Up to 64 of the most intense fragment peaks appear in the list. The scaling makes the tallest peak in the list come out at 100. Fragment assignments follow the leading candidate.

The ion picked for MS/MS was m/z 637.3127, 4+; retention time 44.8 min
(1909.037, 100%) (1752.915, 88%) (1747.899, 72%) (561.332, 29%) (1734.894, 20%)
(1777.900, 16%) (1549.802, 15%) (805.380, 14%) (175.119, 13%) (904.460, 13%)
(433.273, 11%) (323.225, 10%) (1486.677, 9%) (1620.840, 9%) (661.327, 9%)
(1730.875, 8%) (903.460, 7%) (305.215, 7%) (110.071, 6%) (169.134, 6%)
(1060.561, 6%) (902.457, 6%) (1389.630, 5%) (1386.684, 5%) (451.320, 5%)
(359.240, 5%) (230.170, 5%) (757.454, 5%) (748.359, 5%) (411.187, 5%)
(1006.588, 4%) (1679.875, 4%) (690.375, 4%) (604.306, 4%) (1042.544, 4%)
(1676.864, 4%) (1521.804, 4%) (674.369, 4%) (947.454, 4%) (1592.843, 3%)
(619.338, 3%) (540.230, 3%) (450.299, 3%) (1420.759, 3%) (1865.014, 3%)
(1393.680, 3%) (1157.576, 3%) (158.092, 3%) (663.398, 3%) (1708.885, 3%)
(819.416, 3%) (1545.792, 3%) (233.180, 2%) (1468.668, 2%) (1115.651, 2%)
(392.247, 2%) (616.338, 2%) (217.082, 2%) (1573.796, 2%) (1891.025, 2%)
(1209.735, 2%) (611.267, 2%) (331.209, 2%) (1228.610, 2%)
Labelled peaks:
158.092 → y1-NH3
175.119 → y1
305.215 → cleaved tag
331.209 → y3
411.187 → int(ESPP)
433.273 → b1
540.230 → int(PPTDE)
561.332 → b2
604.306 → y6
611.267 → int(PPTDEA)
661.327 → y7
748.359 → y8
757.454 → b4
805.380 → y9
947.454 → y11
1042.544 → b7-H2O
1060.561 → b7
1389.630 → y15
1468.668 → y16-H2O
1486.677 → y16
Suggested sequence: [TMTpro]-QQPVSESPPTDEAAGSGGSEVGR
Certainty: confident
Modified residues: a TMTpro tag on the N-terminus | Molecular formula: C98[13C]7H169N29[15N]2O42 | Theoretical neutral mass: 2545.2217 Da | Matched intensity: 23% | From protein: Eukaryotic translation initiation factor 3 subunit B (Eif3b, Q4G061) | Organism: Rattus norvegicus

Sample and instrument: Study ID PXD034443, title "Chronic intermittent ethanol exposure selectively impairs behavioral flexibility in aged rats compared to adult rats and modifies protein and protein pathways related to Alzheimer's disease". The sample originates from Rattus norvegicus. Sample details: material: hippocampus; time: young adult (8 weeks old at start); tmt mix: ethanol gavage and water gavage rats; fraction: 2. Peptides were generated by digestion with trypsin. Instrument used: Q Exactive HF.